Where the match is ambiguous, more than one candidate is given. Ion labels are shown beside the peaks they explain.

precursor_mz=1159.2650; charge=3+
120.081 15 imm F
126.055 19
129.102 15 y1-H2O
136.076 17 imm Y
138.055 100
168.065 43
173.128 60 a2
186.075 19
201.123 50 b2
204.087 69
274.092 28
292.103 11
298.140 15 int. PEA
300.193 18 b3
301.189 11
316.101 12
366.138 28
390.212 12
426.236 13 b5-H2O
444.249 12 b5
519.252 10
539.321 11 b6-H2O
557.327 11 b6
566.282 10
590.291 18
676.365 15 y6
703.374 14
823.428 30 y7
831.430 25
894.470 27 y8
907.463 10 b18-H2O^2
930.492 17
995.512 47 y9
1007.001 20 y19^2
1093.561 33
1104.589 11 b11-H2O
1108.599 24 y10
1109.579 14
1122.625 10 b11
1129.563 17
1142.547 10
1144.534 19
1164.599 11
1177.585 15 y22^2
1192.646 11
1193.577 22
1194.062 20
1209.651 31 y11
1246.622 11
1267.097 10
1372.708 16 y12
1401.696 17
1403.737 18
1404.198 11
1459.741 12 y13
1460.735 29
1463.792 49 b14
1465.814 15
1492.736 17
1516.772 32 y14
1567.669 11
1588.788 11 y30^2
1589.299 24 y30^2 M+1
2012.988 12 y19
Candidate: SIVSGILDLSHPMIPEAAQGSYTITAFTNKGEK
Estimated probability: 0.90
Modifications: none | Precursor error: +0.8 ppm | Matched intensity: 46% | Backbone bonds with an ion: 15 of 32 | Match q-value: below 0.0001 | Protein: Alpha-2-macroglobulin (LOC127362918, A0A8P4G962) | Residues: 179-211 | Precursor neutral mass: 3474.773 Da | Order taken from the database: S1-I2, S4-G5, L7-H11, P12-I14, P15-Q19, T28-K33

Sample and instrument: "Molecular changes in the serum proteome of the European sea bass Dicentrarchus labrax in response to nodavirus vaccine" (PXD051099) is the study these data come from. The sample was obtained from Dicentrarchus labrax. Recorded for this sample: material: blood serum. enzyme=trypsin. Which instrument? Orbitrap Exploris 480.